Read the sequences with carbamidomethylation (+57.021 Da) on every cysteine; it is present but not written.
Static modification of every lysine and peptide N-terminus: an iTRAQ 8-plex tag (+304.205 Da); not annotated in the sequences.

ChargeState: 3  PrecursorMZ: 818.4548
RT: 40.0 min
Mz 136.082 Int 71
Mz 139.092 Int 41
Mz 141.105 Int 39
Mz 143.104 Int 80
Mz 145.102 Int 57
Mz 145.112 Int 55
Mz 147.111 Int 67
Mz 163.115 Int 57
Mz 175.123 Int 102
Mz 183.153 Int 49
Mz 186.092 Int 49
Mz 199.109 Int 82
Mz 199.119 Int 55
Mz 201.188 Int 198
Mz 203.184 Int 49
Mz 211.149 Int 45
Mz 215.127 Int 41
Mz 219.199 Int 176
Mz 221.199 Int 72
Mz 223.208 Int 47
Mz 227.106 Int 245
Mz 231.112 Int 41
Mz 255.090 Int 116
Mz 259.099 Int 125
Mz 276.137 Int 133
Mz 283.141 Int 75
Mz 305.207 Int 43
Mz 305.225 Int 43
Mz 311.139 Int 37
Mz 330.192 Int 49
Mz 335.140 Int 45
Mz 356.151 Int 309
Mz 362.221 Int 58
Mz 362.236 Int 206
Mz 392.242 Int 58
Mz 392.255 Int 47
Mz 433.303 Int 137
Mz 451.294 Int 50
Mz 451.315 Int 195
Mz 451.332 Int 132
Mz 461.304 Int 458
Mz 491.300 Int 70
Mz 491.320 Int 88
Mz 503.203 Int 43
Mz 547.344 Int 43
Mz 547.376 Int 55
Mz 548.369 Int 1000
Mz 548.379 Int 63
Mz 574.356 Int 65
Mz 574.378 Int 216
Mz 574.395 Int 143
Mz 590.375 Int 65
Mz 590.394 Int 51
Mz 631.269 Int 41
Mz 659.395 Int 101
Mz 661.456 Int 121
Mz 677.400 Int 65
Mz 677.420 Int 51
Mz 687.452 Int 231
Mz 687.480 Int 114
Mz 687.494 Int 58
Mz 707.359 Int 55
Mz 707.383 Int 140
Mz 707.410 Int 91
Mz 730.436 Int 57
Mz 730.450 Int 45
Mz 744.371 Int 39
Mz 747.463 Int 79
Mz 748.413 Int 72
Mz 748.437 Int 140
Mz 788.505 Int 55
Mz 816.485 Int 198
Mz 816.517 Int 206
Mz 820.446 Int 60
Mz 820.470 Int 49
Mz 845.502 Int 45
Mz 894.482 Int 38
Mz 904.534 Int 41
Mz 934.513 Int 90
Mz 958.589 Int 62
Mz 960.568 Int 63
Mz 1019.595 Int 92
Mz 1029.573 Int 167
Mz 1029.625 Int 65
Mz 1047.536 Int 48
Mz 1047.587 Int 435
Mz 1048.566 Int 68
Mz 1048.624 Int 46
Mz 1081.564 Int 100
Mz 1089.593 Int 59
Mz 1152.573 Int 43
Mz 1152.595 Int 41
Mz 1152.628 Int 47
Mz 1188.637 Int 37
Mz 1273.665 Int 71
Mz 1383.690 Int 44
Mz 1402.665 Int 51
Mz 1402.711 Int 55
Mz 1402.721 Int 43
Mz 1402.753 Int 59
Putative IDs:
- SVVSAPIASGQAFNIGNYVVR: 90%
Formula: C103[13C]7H177N30[15N]O32; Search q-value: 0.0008
Fragment ions: 707.383 [y6], 820.470 [y7], 934.513 [y8], 1081.564 [y9], 1152.628 [y10], 392.242 [b1], 491.320 [b2], 590.375 [b3], 677.420 [b4], 748.437 [b5], 845.502 [b6], 958.589 [b7], 1029.625 [b8], 659.395 [b4-18], 730.436 [b5-18]

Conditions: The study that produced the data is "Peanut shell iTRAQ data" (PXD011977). The sample is from Arachis hypogaea. Conditions of this sample: run type: fraction series; material: shell; extract: high-pH reversed-phase peptide fraction; itraq channels: mixed treatment conditions. Protease used: trypsin. Run on TripleTOF 5600.